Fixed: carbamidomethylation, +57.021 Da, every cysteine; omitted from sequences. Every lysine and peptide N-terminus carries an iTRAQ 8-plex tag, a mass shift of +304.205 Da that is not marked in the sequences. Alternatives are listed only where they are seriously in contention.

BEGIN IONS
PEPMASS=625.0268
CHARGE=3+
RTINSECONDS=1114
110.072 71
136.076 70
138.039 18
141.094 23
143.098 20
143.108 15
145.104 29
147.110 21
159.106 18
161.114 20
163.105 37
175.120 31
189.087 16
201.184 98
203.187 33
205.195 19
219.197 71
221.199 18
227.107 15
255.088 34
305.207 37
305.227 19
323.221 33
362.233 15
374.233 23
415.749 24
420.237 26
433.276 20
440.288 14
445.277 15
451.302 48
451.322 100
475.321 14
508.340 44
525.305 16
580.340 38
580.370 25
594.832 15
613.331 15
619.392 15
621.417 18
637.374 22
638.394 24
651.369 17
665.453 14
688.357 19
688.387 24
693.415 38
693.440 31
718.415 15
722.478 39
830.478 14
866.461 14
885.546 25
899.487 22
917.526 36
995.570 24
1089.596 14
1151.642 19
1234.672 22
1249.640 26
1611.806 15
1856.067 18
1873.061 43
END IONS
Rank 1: QFLHSAYTLGK - probable
Modifications: only the fixed ones; Calculated monoisotopic mass: 1872.0719 Da; Precursor error: -7.1 ppm; Explained intensity: 32%; Bond coverage: 10 of 10; Order not fixed by the main ion series: none
Fragment assignments:
451.322  y1 +K
508.340  y2 +G
621.417  y3 +L
722.478  y4 +T
885.546  y5 +Y
433.276  b1 +Q
580.340  b2 +F
693.415  b3 +L
830.478  b4 +H
415.749  b4^2
917.526  b5 +S
1151.642  b7 +AY
1234.672  b8-H2O
110.072  immonium H
136.076  immonium Y

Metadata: Sample origin: Arachis hypogaea. Sample details: run type: fraction series; material: shell; extract: high-pH reversed-phase peptide fraction; itraq channels: mixed treatment conditions. The proteins were cleaved with trypsin. Measurements were performed with TripleTOF 5600 as the instrument.